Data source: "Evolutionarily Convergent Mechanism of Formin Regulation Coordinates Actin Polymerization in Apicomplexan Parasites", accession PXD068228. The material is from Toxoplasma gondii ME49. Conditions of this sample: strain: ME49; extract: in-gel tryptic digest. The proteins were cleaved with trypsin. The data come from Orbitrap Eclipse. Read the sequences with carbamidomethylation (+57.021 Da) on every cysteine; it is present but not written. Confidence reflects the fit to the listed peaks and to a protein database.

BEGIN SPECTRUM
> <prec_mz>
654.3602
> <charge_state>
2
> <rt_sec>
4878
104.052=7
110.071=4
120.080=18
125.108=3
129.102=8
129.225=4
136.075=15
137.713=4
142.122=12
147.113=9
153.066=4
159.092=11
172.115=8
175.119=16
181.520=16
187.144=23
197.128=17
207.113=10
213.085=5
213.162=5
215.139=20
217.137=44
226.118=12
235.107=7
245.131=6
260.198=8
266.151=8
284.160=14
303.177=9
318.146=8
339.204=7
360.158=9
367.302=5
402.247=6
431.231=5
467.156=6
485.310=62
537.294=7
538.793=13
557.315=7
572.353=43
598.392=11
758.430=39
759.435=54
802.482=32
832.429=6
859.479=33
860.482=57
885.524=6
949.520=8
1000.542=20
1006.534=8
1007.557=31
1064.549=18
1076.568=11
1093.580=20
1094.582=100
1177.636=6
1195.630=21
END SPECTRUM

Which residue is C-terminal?
Arginine [R].

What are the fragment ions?
y1 = 175.119 | y2 = 303.177 | y3 = 402.247 | y5 = 572.353 | y6 = 758.430 | y7 = 859.479 | y9 = 1093.580 | b2 = 215.139 | b2-H2O = 197.128 | b3-H2O = 284.160 | b4-H2O = 431.231 | a2 = 187.144 | imm F = 120.080 | imm W = 159.092

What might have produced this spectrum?
LTSFTWGLVQR
Confidence: secure

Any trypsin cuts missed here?
The peptide contains none.

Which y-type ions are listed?
y1, y2, y3, y5, y6, y7 and y9.